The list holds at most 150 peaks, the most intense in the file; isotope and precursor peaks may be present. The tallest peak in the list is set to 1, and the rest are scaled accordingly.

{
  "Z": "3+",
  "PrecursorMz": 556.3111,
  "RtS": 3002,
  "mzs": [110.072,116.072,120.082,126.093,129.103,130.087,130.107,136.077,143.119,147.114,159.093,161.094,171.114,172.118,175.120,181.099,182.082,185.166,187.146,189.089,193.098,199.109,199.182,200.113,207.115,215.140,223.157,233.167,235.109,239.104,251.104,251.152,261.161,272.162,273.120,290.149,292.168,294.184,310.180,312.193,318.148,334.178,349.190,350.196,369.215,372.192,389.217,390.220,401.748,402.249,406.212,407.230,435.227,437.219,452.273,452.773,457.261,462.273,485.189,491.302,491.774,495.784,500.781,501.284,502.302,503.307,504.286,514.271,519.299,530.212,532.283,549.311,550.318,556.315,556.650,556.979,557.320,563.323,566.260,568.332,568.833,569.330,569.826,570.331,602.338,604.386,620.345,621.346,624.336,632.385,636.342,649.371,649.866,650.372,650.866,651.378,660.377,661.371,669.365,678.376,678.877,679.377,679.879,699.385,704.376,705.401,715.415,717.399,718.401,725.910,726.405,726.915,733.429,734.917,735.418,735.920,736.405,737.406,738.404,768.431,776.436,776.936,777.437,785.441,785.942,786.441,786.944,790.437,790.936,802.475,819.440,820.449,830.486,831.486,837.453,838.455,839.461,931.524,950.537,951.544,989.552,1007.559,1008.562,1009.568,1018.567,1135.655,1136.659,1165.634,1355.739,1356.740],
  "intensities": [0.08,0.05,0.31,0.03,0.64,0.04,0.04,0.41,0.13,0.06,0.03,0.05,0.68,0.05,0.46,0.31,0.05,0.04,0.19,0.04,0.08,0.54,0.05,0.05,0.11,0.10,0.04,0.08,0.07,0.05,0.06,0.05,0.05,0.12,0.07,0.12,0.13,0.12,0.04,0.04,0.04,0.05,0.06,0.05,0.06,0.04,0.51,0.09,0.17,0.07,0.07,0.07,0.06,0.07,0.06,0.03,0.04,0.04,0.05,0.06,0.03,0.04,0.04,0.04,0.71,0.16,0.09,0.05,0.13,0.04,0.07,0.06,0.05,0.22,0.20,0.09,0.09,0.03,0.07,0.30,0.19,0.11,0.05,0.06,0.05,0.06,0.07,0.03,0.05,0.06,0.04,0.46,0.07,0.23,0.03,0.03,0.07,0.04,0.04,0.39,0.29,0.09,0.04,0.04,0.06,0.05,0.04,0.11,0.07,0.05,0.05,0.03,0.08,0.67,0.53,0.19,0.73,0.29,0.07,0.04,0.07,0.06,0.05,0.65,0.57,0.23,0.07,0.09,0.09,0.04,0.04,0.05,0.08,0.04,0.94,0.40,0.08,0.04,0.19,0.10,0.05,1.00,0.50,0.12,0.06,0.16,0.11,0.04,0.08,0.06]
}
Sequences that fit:
1) PTIGYKGITSFLVDR, 99%
PTMs: none
Monoisotopic mass: 1665.9090 Da
Mass error: +1.5 ppm
Explained intensity: 82%
Observed mass: 1665.911 Da
Peak identities: imm(F) (120.082) | imm(Y) (136.077) | TS-CO internal (161.094) | a2 (171.114) | a2 M+1 (172.118) | y1 (175.120) | b2-H2O (181.099) | TI-CO internal (187.146) | TS internal (189.089) | b2 (199.109) | b2 M+1 (200.113) | SF-CO internal (207.115) | TI internal (215.140) | FL-CO internal (233.167) | SF internal (235.109) | FL internal (261.161) | TIG internal (272.162) | y2-NH3 (273.120) | y2 (290.149) | YK internal (292.168) | b3-H2O (294.184) | b3 (312.193) | IGY internal (334.178) | GYK internal (349.190) | b4 (369.215) | y3-NH3 (372.192) | y3 (389.217) | y3 M+1 (390.220) | GYKG internal (406.212) | b8-NH3(2+) (407.230) | TIGY internal (435.227) | b9-H2O(2+) (457.261) | IGYK internal (462.273) | b10-H2O(2+) (500.781) | b10-H2O(2+) M+1 (501.284) | y4 (502.302) | y4 M+1 (503.307) | y9(2+) (504.286) | b5-H2O (514.271) | b5 (532.283) | parent(3+) (556.315) | parent(3+) M+1 (556.650) | parent(3+) M+2 (556.979) | y10(2+) (568.332) | y10(2+) M+1 (568.833) | y10(2+) M+2 (569.330) | y10(2+) M+3 (569.826) | a6 (632.385) | y5 (649.371) | y5 M+1 (650.372) | y5 M+2 (651.378) | b6 (660.377) | y12-H2O(2+) (669.365) | y12(2+) (678.376) | y12(2+) M+1 (678.877) | y12(2+) M+2 (679.377) | y12(2+) M+3 (679.879) | b7-H2O (699.385) | b7 (717.399) | b7 M+1 (718.401) | y13-H2O(2+) (725.910) | y13-H2O(2+) M+1 (726.405) | y13(2+) (734.917) | y13(2+) M+1 (735.418) | y13(2+) M+2 (735.920) | y6 (736.405) | y6 M+1 (737.406) | y6 M+2 (738.404) | y14-H2O(2+) (776.436) | y14-H2O(2+) M+1 (776.936) | y14-H2O(2+) M+2 (777.437) | y14(2+) (785.441) | y14(2+) M+1 (785.942) | y14(2+) M+2 (786.441) | y14(2+) M+3 (786.944) | y7-H2O (819.440) | b8 (830.486) | b8 M+1 (831.486) | y7 (837.453) | y7 M+1 (838.455) | y7 M+2 (839.461) | b9 (931.524) | y8 (950.537) | y8 M+1 (951.544) | y9-H2O (989.552) | y9 (1007.559) | y9 M+1 (1008.562) | y9 M+2 (1009.568) | b10 (1018.567) | y10 (1135.655) | y10 M+1 (1136.659) | b11 (1165.634) | y12 (1355.739) | y12 M+1 (1356.740)

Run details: Species of origin: Homo sapiens. Fragmentation mode: HCD.